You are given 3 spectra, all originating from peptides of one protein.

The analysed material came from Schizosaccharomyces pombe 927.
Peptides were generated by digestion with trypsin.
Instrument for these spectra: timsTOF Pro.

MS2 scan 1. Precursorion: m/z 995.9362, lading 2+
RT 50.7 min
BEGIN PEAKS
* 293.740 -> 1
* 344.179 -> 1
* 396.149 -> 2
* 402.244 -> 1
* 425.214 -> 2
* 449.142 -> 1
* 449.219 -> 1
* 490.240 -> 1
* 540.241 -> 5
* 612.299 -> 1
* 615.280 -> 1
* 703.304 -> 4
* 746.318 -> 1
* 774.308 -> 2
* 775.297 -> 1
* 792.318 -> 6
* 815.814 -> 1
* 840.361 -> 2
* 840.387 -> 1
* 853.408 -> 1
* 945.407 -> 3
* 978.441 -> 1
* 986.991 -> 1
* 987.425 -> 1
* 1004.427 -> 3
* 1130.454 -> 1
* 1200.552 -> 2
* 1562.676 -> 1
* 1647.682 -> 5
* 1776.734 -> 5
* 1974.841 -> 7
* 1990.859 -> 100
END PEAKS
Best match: TLESSNC[Carbamidomethyl]PVYHYDYSR (99%)
Ion assignments: parent = 1990.859, b(7) = 792.318, y(14) = 1776.734, y(13) = 1647.682, y(4) = 540.241, y(5) = 703.304, y(15)++ = 945.407, y(3) = 425.214, y(6) = 840.361, b(7)-H2O = 774.308, int(SSNC[Carbamidomethyl]) = 449.142, b(3) = 344.179, b(7)-NH3 = 775.297, parent-NH3++ = 987.425

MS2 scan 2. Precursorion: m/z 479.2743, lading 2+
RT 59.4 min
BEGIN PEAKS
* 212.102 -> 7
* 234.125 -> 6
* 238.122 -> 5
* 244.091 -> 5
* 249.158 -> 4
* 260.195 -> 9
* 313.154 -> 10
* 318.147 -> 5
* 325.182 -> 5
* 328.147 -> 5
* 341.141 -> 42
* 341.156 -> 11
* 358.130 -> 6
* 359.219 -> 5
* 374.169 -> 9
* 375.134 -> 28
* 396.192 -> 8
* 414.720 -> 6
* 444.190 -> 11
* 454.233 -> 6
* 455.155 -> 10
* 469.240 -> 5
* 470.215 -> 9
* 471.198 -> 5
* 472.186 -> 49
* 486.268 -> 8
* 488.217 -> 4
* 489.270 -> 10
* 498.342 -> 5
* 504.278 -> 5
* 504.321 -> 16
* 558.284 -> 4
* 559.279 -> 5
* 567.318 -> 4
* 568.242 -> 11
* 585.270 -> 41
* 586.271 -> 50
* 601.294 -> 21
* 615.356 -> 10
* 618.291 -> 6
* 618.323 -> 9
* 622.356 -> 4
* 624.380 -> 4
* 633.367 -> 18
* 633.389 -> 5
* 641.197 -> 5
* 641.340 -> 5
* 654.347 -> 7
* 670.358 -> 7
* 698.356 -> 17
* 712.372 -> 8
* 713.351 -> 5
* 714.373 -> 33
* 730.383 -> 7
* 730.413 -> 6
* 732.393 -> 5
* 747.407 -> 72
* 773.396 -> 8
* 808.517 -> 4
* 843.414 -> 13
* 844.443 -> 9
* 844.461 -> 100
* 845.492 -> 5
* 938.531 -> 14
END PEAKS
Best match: LPNEMILK (99%)
Ion assignments: y(7) = 844.461, y(6) = 747.407, int(PNEM) = 472.186, b(5) = 585.270, int(NEM) = 375.134, y(5) = 633.367, b(6) = 698.356, y(4) = 504.321, b(5)-NH3 = 568.242, y(5)-H2O = 615.356, y(2) = 260.195, y(6)-NH3 = 730.383, a(6) = 670.358, b(4) = 454.233, b(3) = 325.182, int(NEMI) = 488.217

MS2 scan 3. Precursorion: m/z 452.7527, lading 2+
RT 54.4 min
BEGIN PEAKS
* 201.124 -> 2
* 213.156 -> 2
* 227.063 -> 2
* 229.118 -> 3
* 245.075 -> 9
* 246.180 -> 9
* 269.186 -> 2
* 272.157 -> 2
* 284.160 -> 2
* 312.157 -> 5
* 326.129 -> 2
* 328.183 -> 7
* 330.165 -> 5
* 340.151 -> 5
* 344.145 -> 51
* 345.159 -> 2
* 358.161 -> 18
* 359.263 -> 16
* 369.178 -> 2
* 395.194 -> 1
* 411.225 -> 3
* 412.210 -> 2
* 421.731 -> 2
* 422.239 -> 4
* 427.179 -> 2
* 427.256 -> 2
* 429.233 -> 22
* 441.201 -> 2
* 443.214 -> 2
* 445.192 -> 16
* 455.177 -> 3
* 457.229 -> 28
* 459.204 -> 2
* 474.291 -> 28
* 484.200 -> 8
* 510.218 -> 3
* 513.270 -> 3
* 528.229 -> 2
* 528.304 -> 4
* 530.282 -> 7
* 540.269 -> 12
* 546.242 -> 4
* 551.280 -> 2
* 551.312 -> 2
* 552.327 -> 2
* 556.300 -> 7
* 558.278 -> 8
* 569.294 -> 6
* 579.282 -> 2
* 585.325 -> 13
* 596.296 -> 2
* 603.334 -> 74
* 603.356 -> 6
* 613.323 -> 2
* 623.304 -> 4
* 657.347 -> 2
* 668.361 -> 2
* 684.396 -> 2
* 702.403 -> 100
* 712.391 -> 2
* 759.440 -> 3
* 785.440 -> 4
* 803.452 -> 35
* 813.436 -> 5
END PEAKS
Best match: TTVEDLVK (99%)
Ion assignments: y(6) = 702.403, y(5) = 603.334, int(VED) = 344.145, y(7) = 803.452, y(4) = 474.291, int(VEDL) = 457.229, int(EDL) = 358.161, y(3) = 359.263, int(TVED) = 445.192, y(5)-H2O = 585.325, int(ED) = 245.075, y(2) = 246.180, int(EDL-H2O) = 340.151, int(TVE) = 330.165, int(TVE-H2O) = 312.157, b(5) = 546.242, y(7)-H2O = 785.440, int(VE) = 229.118, y(6)-H2O = 684.396, b(5)-H2O = 528.229, b(3)-H2O = 284.160, int(TV) = 201.124

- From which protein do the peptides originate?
  3-hydroxy-3-methylglutaryl-coenzyme A reductase (hmg1, Q10283).

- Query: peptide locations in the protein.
  LPNEMILK (58-65), TLESSNCPVYHYDYSR (659-674), TTVEDLVK (878-885).

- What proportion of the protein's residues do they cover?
  They cover 32 of 1053 residues (3%).